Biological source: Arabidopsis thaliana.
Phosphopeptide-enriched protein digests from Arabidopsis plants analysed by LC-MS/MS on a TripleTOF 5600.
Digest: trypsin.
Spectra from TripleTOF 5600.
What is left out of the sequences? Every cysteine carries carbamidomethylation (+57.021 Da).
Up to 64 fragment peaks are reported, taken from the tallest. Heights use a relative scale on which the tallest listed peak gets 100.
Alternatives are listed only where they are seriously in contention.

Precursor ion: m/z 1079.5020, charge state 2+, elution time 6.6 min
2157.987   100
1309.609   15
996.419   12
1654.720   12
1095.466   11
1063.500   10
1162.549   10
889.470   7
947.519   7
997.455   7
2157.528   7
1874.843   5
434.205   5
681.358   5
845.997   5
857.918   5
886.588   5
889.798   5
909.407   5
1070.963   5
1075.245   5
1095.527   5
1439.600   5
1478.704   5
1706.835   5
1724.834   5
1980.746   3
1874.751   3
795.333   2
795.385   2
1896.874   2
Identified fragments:
434.205 → y4
909.407 → y8
996.419 → y9
1063.500 → b10
1095.527 → y10
1162.549 → b11
1309.609 → y12
1654.720 → y15
1724.834 → b16
1874.843 → y17
1896.874 → b18
Sequence: GILGYTDEDVVSNDFVGDSR
P(correct): 0.90
Mods: none
Chemical formula: C92H140N24O36
Theoretical neutral mass: 2156.9862 Da
Explained intensity: 30%
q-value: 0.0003
Precursor neutral mass: 2156.989 Da
Order not fixed by the main ion series: G1-L3, G4-Y5, T6-E8, D9-V10, N13-V16, G17-D18, S19-R20